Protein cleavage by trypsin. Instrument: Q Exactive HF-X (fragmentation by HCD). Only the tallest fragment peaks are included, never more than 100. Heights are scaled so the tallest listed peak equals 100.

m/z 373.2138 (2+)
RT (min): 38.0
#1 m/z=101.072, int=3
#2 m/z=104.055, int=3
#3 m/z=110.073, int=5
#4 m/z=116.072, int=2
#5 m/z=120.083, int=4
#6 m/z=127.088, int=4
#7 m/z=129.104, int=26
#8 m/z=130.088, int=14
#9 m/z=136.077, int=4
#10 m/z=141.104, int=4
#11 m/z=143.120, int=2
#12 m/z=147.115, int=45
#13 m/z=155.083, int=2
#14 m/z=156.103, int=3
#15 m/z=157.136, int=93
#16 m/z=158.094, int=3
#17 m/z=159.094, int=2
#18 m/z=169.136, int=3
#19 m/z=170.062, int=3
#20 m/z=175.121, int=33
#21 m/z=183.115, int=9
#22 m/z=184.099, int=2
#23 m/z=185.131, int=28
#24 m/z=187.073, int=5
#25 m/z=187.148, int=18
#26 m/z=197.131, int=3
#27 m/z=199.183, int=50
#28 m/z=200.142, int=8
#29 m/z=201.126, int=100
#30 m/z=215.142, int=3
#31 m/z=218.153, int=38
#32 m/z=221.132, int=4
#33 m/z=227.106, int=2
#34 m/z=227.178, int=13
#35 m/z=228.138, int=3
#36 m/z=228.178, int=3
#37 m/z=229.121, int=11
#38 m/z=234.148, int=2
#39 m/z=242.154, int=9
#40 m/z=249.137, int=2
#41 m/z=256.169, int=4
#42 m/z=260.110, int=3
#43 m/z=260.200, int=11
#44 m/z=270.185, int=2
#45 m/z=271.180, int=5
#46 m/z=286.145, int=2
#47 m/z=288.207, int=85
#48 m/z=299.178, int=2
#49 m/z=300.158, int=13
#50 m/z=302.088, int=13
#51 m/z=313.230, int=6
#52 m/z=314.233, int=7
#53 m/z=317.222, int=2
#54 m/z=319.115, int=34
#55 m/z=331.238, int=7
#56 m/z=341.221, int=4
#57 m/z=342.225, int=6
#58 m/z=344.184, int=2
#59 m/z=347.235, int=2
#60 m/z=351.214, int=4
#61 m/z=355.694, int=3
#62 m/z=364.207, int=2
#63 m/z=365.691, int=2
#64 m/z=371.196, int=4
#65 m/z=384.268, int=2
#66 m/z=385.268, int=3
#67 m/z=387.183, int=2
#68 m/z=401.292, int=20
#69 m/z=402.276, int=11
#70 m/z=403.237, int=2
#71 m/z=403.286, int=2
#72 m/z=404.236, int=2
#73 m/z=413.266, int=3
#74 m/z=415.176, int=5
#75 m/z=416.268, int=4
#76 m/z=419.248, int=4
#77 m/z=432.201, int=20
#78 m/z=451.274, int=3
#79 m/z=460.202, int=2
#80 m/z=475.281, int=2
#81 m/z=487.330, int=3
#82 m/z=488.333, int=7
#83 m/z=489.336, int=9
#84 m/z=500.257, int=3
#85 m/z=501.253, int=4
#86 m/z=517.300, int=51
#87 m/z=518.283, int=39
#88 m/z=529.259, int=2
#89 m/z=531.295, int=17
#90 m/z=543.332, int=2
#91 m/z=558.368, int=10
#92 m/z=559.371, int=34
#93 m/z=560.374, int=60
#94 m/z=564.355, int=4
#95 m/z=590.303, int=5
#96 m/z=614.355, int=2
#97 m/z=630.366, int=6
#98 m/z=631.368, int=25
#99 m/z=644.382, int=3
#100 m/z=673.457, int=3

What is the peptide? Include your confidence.
1. DLDALAK (confidence 0.95)

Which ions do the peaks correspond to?
y1 at 147.115, y2 at 218.153, y3 at 331.238, y4 at 402.276, y5 at 517.300, b2 at 229.121, y1-H2O at 129.104, y1-NH3 at 130.088, y2-H2O at 200.142, y3-H2O at 313.230, y4-H2O at 384.268, a2 at 201.126, parent-H2O++ at 364.207, int ALA at 256.169, int LDA at 300.158, int DALA at 371.196

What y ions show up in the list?
y1, y2, y3, y4 and y5.

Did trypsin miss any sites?
No missed sites.

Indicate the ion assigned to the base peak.
m/z 201.126 corresponds to a2, i.e. the first 2 residues (DL), charge 1+, minus CO.

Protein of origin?
Transcriptional regulator (KII88_08535, A0AB35G0T2, Leuconostoc gelidum), residues 48 to 54; the same sequence is also encoded elsewhere (other genes: 2).